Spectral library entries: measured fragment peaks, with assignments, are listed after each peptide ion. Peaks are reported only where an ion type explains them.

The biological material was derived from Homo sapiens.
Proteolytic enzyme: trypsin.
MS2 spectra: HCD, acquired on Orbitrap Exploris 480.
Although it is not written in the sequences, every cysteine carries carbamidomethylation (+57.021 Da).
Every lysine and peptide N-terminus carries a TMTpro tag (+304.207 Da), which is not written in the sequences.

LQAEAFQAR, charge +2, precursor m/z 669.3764
```
• 120.081=73.62 [imm(F)]
• 158.092=22.04 [y1-NH3]
• 175.118=94.08 [y1]
• 305.214=100.00 [intact tag]
• 390.302=21.98 [a1]
• 418.297=43.46 [b1]
• 546.355=27.87 [b2]
• 592.320=75.38 [y5]
• 617.392=29.56 [b3]
• 746.434=49.44 [b4]
• 792.397=30.07 [y7]
• 817.471=62.78 [b5]
• 920.459=48.01 [y8]
• 964.535=24.49 [b6]
```
Match probability: 99%

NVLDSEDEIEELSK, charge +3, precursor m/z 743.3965
```
• 215.139=12.74 [EI-CO internal]
• 241.082=10.41 [EE-H2O internal]
• 243.133=9.17 [EI internal]
• 245.076=26.59 [ED internal]
• 259.092=16.56 [EE internal]
• 305.214=25.70 [intact tag]
• 314.098=7.97 [DSE-H2O internal]
• 332.108=14.76 [DSE internal]
• 419.257=11.42 [b1]
• 447.135=12.40 [DSED internal]
• 451.319=78.20 [y1]
• 518.325=37.92 [b2]
• 538.351=100.00 [y2]
• 631.408=52.63 [b3]
• 651.434=35.94 [y3]
• 746.435=66.35 [b4]
• 780.478=19.38 [y4]
• 815.461=8.24 [b5-H2O]
• 833.466=17.57 [b5]
• 909.519=20.62 [y5]
• 962.508=20.62 [b6]
• 1077.536=32.13 [b7]
• 1206.579=69.59 [b8]
```
Match probability: 99%